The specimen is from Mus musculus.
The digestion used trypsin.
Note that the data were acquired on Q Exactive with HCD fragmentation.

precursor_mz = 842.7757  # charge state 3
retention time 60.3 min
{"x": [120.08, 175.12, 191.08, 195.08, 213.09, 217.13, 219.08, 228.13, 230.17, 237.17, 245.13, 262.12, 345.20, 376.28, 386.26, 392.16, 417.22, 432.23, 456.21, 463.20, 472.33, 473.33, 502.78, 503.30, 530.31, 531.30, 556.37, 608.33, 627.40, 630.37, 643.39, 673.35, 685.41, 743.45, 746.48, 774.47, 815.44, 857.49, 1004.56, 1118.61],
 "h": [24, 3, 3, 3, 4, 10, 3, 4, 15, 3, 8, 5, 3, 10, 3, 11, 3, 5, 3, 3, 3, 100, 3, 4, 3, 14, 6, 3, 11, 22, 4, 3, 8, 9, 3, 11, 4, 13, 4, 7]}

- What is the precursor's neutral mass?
  Evaluating 3 × (m/z − 1.00728) gives 2525.305 Da.

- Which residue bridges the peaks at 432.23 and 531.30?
  Taking the difference yields 99.07, in agreement with valine (V), residue mass 99.07.

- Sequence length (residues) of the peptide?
  18 residues in total.

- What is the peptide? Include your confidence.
  (+229.16)-DSVVLNFNPFM(+15.99)AFNPDPK(+229.16)
Conf.: high

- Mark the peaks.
  120.08,Imm-F
191.08,internal-M(+15.99)A-CO
213.09,internal-PD
217.13,internal-PF-CO
219.08,internal-M(+15.99)A
228.13,internal-LN
230.17,whole tag
237.17,y2++
245.13,internal-PF
262.12,internal-NF
345.20,b1
376.28,y1
392.16,internal-PFM(+15.99)
432.23,b2
463.20,internal-PFM(+15.99)A
473.33,y2
503.30,a3
531.30,b3
630.37,b4
685.41,y4
743.45,b5
857.49,b6
1004.56,b7
1118.61,b8